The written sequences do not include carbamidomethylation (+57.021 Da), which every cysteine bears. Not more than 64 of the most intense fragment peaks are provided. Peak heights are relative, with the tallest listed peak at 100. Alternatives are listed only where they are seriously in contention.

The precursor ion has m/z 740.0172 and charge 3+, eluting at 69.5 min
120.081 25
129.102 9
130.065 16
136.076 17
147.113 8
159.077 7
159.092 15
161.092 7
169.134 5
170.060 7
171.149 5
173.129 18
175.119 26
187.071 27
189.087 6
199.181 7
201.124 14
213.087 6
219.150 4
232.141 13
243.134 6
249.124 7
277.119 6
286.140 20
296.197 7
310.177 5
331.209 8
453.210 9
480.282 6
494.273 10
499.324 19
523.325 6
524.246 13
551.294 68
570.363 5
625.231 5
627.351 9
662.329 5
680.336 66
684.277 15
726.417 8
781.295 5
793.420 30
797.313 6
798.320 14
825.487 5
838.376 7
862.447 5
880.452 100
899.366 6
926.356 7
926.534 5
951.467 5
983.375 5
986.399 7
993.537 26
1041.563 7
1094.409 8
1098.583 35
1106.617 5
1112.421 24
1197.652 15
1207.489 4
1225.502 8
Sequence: FESNM(+15.99)TAEGELISLEGYVGR
Match probability: 0.99
PTMs: oxidation on M5
Matched intensity: 63%
Cleavages seen: 15 of 19
Protein match: Chaperone protein HtpG (htpG, A0A857DKR0)
Residues: 397-416
Taxon: Dehalobacter restrictus
Observed mass: 2217.030 Da
Fragment ions: y1 = 175.119, y2 = 232.141, y3 = 331.209, y4 = 494.273, y5 = 551.294, y6 = 680.336, y7 = 793.420, y8 = 880.452, y9 = 993.537, y10 = 1106.617, b2 = 277.119, b5 = 625.231, b7 = 797.313, b8 = 926.356, b9 = 983.375, b10 = 1112.421, b11 = 1225.502, y6-H2O = 662.329, y8-H2O = 862.447, b10-H2O = 1094.409, b11-H2O = 1207.489, a2 = 249.124, EG-CO internal = 159.077, IS-CO internal = 173.129, EG internal = 187.071, IS internal = 201.124, EL internal = 243.134, imm(F) = 120.081, imm(Y) = 136.076

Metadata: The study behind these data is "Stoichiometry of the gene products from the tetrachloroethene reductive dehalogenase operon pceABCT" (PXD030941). Taxon: Dehalobacter restrictus. The sample was digested using trypsin. The instrument was Orbitrap Exploris 480, and the fragmentation method was HCD.